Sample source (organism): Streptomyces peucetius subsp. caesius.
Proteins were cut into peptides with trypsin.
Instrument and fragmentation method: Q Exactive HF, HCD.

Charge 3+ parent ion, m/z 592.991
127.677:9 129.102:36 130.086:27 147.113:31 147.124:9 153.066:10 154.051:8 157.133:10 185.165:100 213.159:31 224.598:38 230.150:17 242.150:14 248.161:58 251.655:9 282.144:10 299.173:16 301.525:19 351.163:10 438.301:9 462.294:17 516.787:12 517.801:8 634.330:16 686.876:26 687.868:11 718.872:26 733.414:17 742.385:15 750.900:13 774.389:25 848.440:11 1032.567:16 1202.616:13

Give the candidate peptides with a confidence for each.
VLQGLSM[+15.9949]AIDRDTITK [99%]

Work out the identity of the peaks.
* 185.165 = a_2
* 248.161 = y_2
* 129.102 = y_1-H2O
* 147.113 = y_1
* 213.159 = b_2
* 130.086 = y_1-NH3
* 718.872 = y_13²⁺
* 686.876 = y_13-CH4SO²⁺
* 774.389 = y_14-NH3²⁺
* 462.294 = y_4
* 230.150 = y_2-H2O
* 733.414 = y_6
* 299.173 = internal LQG
* 1032.567 = y_9
* 242.150 = internal LQ
* 516.787 = y_9²⁺
* 848.440 = y_7

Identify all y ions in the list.
y1, y2, y4, y6, y7, y9 and y13.

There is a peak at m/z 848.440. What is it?
m/z 848.440 is assigned as y_7, that is, the last 7 residues (DRDTITK), charge 1+.

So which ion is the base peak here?
m/z 185.165 is a_2: the first 2 residues (VL), charge 1+, minus CO.